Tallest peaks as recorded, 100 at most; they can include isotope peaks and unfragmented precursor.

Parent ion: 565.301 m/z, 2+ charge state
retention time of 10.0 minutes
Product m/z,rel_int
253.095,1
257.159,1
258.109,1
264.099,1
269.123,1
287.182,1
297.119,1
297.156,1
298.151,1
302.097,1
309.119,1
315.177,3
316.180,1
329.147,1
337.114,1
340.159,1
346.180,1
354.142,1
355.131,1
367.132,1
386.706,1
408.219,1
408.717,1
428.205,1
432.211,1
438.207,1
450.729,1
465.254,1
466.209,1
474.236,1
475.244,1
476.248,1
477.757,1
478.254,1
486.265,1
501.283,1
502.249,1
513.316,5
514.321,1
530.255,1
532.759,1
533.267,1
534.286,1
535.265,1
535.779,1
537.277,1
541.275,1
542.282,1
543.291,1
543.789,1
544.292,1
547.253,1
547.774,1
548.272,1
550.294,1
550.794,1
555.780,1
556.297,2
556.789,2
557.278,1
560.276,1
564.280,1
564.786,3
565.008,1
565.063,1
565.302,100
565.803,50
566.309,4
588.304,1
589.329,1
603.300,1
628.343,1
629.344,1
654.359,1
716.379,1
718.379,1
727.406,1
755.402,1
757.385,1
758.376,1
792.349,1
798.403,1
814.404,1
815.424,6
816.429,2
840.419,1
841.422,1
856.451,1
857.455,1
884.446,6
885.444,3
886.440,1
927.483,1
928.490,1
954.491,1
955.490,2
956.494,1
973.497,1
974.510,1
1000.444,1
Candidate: SARPELTEAR, confident
Modified residues: none
Monoisotopic mass: 1128.5887 Da
Cleavages seen: 8 of 9
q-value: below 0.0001
Observed mass: 1128.587 Da
Peak identities: 287.182 (a3), 298.151 (b3-NH3), 315.177 (b3), 316.180 (b3+i), 408.219 (y7^2), 476.248 (y4), 477.757 (y8-NH3^2), 478.254 (y8-NH3^2+i), 486.265 (y8^2), 541.275 (b5), 542.282 (b5+i), 556.297 (p-H2O^2), 556.789 (p-NH3^2), 565.302 (p^2), 565.803 (p^2+i), 566.309 (p^2+2i), 589.329 (y5), 654.359 (b6), 718.379 (y6), 727.406 (a7), 755.402 (b7), 798.403 (y7-NH3), 815.424 (y7), 816.429 (y7+i), 856.451 (a8), 857.455 (a8+i), 884.446 (b8), 885.444 (b8+i), 886.440 (b8+2i), 954.491 (y8-NH3), 955.490 (b9), 956.494 (b9+i)

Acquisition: Organism of origin: Myxococcus xanthus. Sample conditions: material: cells; treatment: biotin 100 µM and cephalexin 35 µg/ml; time: 4 h; medium: 1% CTT liquid medium; extract: streptavidin enrichment of biotinylated proteins, on-bead tryptic digest. The peptides result from digestion with trypsin. Note that the data were acquired on Orbitrap Exploris 480 with HCD fragmentation.